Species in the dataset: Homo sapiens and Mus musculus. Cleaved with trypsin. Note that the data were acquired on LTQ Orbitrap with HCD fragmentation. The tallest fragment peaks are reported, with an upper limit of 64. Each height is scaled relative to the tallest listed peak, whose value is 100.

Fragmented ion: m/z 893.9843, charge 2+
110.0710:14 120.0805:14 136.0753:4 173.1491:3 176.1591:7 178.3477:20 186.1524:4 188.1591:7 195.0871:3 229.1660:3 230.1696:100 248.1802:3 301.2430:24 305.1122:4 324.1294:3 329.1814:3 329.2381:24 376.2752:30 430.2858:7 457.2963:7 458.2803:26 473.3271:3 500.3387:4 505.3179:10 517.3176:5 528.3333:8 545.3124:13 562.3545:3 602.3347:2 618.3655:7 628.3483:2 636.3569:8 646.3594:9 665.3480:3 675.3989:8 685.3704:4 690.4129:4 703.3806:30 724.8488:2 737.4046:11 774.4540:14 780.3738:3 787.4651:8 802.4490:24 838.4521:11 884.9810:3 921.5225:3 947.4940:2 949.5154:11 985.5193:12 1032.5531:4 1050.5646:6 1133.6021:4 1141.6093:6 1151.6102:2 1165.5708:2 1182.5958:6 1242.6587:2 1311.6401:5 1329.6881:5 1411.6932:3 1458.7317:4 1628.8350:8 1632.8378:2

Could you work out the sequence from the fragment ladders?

Precursor m/z = 893.9843, charge = 2+, neutral mass = 1785.954 Da.

We read the y series from the C-terminus, starting from water plus a proton (19.018):
y1 376.2752: +357.2574 = K(+229.16)
y2 505.3179: +129.0427 = E
y3 636.3569: +131.0390 = M
y4 737.4046: +101.0477 = T
y5 838.4521: +101.0475 = T
y6 985.5193: +147.0672 = F
y(n) 1141.6093: +156.0900 = tentatively R, or G + V, order unknown
y(n) 1242.6587: +101.0494 = T
y(n) 1329.6881: +87.0294 = S
y(n) 1458.7317: +129.0436 = E
Last y ion to MH+: 328.23 = V with the terminal +229.16

b ladder from the N-terminus, baseline proton = 1.007:
b1 329.2381: +328.2308 = V with the terminal +229.16
b2 458.2803: +129.0422 = E
b3 545.3124: +87.0321 = S
b4 646.3594: +101.0470 = T
b5 703.3806: +57.0212 = G
b6 802.4490: +99.0684 = V
b7 949.5154: +147.0664 = F
b8 1050.5646: +101.0492 = T
b9 1151.6102: +101.0456 = T
b11 1411.6932: +260.0830 = tentatively E + M, order unknown
What is left from the last b ion to MH+ less water: 357.26 = K(+229.16)

The matching sequence is [TMT6plex]-VESTGVFTTMEK[TMT6plex], which has a calculated mass of 1785.959 Da.

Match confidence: 99%
Marked peaks: 120.0805 = F immonium, 230.1696 = cleaved tag, 301.2430 = a1, 329.2381 = b1, 376.2752 = y1, 430.2858 = a2, 458.2803 = b2, 505.3179 = y2, 517.3176 = a3, 545.3124 = b3, 618.3655 = a4, 628.3483 = b4-H2O, 636.3569 = y3, 646.3594 = b4, 665.3480 = y10++, 685.3704 = b5-H2O, 703.3806 = b5, 737.4046 = y4, 774.4540 = a6, 802.4490 = b6, 838.4521 = y5, 884.9810 = p-H2O++, 921.5225 = a7, 949.5154 = b7, 985.5193 = y6, 1032.5531 = b8-H2O, 1050.5646 = b8, 1133.6021 = b9-H2O, 1141.6093 = y8, 1151.6102 = b9, 1242.6587 = y9, 1329.6881 = y10, 1411.6932 = b11, 1458.7317 = y11